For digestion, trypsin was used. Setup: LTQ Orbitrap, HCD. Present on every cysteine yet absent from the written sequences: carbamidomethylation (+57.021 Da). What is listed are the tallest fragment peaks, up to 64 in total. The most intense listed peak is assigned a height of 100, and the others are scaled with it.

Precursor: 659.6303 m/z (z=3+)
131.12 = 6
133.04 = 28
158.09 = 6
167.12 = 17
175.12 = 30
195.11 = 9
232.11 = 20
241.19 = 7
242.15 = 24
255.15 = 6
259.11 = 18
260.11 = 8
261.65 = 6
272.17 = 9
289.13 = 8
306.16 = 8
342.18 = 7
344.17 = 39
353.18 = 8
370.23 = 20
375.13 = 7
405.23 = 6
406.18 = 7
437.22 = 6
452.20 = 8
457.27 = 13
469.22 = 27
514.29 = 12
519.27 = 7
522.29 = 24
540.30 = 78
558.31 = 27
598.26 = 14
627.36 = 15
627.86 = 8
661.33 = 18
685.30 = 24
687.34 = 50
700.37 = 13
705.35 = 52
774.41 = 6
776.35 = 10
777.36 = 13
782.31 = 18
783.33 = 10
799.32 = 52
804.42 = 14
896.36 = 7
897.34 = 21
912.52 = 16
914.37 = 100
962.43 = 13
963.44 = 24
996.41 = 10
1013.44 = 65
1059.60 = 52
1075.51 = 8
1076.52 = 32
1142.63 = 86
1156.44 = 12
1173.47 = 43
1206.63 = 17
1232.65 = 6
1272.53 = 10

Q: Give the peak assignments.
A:
175.12,y1 +R
306.16,y2 +M
469.22,y3 +Y
598.26,y4 +E
685.30,y5 +S
914.37,y7 +DN
1013.44,y8 +V
1173.47,y9 +C
1272.53,y10 +V
241.19,b2 +[+28.0313]-VL
370.23,b3 +E
457.27,b4 +S
558.31,b5 +T
705.35,b6 +M[+15.9949]
804.42,b7 +V
158.09,y1-NH3
289.13,y2-NH3
452.20,y3-NH3
782.31,y6-NH3
896.36,y7-H2O
897.34,y7-NH3
996.41,y8-NH3
1156.44,y9-NH3
540.30,b5-H2O
687.34,b6-H2O
232.11,internal-VC-CO
260.11,internal-VC
375.13,internal-CVD
133.04,imm. C(cam)

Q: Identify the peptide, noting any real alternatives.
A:
  [+28.0313]-VLESTM[+15.9949]VCVDNSEYMR | fairly confident